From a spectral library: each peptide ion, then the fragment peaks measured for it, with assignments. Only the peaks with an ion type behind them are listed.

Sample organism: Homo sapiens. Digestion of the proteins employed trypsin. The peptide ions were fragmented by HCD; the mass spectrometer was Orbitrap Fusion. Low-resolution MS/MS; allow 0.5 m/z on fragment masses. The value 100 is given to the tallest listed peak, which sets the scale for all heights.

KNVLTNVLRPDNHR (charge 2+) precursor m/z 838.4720
1. 157.04  5% y1-H2O
2. 175.05  50% y1
3. 312.11  8% y2
4. 342.23  2% b3
5. 409.17  5% y3-NH3
6. 426.28  77% y3
7. 556.31  5% b5
8. 638.21  8% y5
9. 653.29  4% b6-NH3
10. 829.78  100% p-H2O(2+)
11. 830.46  53% p-NH3(2+)
12. 907.49  3% y7
13. 1038.63  7% b9
14. 1039.68  4% b9+i
15. 1103.54  4% y9-NH3
16. 1250.70  54% b11
17. 1251.72  38% b11+i
18. 1364.64  2% b12
19. 1416.74  1% y12-NH3
20. 1501.79  24% b13
21. 1502.85  15% b13+i
P(correct): 0.99

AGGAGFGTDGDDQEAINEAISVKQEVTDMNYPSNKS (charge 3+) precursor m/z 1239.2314
1. 129.12  37% b2
2. 186.13  29% b3
3. 234.24  25% y2
4. 314.19  41% b5
5. 461.29  35% b6
6. 532.23  100% y5
7. 533.28  24% y5+i
8. 619.31  16% b8
9. 695.20  48% y6
10. 734.19  32% b9
11. 940.50  31% y8
12. 1021.37  27% b12
13. 1085.74  31% y30(3+)
14. 1149.41  26% b13
15. 1156.40  36% y10
16. 1219.73  28% y22(2+)
17. 1255.48  31% y11
18. 1406.14  32% y25(2+)
19. 1463.17  23% y26(2+)
20. 1640.64  18% y14
21. 1730.66  13% y32(2+)
22. 1739.80  20% y15
P(correct): 0.99

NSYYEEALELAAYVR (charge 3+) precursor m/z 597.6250
1. 136.11  43% imm(Y)
2. 157.07  11% y1-H2O
3. 174.16  10% a2
4. 175.16  27% y1
5. 202.08  8% b2
6. 274.23  11% y2
7. 347.07  9% b3-H2O or y6(2+)
8. 365.06  18% b3
9. 437.26  32% y3
10. 438.20  7% y3+i
11. 508.32  90% y4
12. 509.33  13% y4+i
13. 579.34  100% y5
14. 580.30  28% y5+i
15. 692.46  68% y6
16. 693.44  28% y6+i
17. 769.33  6% b6-NH3
18. 786.41  12% b6 or y13-H2O(2+)
19. 795.57  4% y13(2+)
20. 821.44  48% y7
21. 822.50  25% y7+i
22. 839.39  15% b7-H2O or y14(2+)
23. 857.34  22% b7
24. 934.56  9% y8
25. 1005.60  3% y9
26. 1081.44  4% b9-H2O
27. 1082.49  7% b9-NH3
28. 1099.53  9% b9
29. 1100.43  2% b9+i
30. 1134.75  1% y10
P(correct): 0.99

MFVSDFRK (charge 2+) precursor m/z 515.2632
1. 120.20  12% imm(F)
2. 129.13  15% y1-H2O
3. 147.21  7% y1
4. 251.20  100% a2
5. 261.14  15% b2-H2O
6. 279.14  50% b2
7. 376.41  14% y6(2+)
8. 378.12  6% b3
9. 450.32  45% y3
10. 451.28  10% y3+i
11. 565.30  7% y4
12. 652.39  60% y5
13. 653.37  20% y5+i
14. 751.41  75% y6
15. 752.40  38% y6+i
16. 898.45  26% y7
17. 899.46  17% y7+i
P(correct): 0.99